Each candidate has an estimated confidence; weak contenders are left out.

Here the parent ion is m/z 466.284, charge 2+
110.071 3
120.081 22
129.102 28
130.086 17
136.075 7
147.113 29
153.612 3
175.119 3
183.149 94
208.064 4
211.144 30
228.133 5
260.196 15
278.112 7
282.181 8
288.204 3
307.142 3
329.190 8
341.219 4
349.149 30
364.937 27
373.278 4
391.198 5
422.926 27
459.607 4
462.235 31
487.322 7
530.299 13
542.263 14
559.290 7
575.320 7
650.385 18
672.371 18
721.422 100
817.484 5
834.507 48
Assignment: PLAYNLLK
Estimated confidence: very high, 99%
Calculated mass: 930.5539 Da; Matched intensity: 81%; Bond coverage: 7 of 7; Measured neutral mass: 930.553 Da
Explained peaks: 129.102 is y1-H2O, 130.086 is y1-NH3, 136.075 is imm(Y), 147.113 is y1, 183.149 is a2, 211.144 is b2, 228.133 is internal NL, 260.196 is y2, 278.112 is internal YN, 282.181 is b3, 341.219 is internal NLL, 349.149 is internal AYN, 373.278 is y3, 391.198 is internal YNL, 462.235 is internal LAYN, 487.322 is y4, 542.263 is b5-NH3, 559.290 is b5, 650.385 is y5, 672.371 is b6, 721.422 is y6, 817.484 is y7-NH3, 834.507 is y7

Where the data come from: This sample is of Homo sapiens origin. Peptides were fragmented with HCD.